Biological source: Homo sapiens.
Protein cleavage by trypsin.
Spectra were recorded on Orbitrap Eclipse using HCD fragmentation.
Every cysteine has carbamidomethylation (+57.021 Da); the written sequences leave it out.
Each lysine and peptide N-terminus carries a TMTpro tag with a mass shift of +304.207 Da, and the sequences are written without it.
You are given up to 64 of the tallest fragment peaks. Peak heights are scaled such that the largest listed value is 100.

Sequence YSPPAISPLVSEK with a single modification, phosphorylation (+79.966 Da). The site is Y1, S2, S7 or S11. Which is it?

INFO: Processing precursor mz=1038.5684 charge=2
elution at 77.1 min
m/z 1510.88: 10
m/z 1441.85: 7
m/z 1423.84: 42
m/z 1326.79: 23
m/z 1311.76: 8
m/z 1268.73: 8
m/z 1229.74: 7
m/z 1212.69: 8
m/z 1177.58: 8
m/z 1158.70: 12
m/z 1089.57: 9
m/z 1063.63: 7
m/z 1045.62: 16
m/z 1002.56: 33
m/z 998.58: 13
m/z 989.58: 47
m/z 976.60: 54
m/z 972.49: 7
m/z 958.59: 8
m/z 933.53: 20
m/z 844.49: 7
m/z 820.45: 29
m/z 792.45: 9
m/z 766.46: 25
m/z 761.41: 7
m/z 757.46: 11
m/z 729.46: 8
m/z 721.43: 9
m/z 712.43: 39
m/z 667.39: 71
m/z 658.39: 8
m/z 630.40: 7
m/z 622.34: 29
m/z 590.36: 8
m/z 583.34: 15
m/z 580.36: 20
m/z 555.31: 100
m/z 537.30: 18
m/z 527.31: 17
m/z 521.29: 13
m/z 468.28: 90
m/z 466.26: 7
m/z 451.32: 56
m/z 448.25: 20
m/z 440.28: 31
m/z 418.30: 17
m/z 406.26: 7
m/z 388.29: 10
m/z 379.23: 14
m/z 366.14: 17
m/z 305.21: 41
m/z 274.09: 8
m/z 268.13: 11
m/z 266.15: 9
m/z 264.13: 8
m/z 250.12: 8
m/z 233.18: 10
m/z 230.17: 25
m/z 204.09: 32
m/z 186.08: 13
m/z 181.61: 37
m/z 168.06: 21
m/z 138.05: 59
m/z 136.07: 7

It sits on S7: YSPPAIS(ph)PLVSEK. The signal assigned to y3 at 667.39, y4 at 766.46 and y6 at 976.60 is compatible with S7 and not with S11. Looking at b2 at 555.31, b5 at 820.45 and b6 at 933.53, the match is with S7, not with S2. The ions b1 at 468.28, b2 at 555.31 and b5 at 820.45 fit S7 and not Y1.

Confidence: 99%
Labelled peaks:
555.31	b2
468.28	b1
667.39	y3
451.32	y1
976.60	y6
989.58	precursor-H3PO4++
1423.84	y11-H3PO4
305.21	tag ion
712.43	y11-H3PO4++
1002.56	b7-H3PO4
440.28	a1
820.45	b5
766.46	y4
1326.79	y10-H3PO4
933.53	b6
580.36	y2
537.30	b2-H2O
527.31	a2
1045.62	y7-H3PO4
379.23	internal-PPAI
1158.70	y8-H3PO4
1510.88	y12-H3PO4
266.15	internal-PPA
792.45	a5
1311.76	b10-H3PO4
1212.69	b9-H3PO4
958.59	y6-H2O
1229.74	y9-H3PO4
136.07	imm. Y
761.41	y11++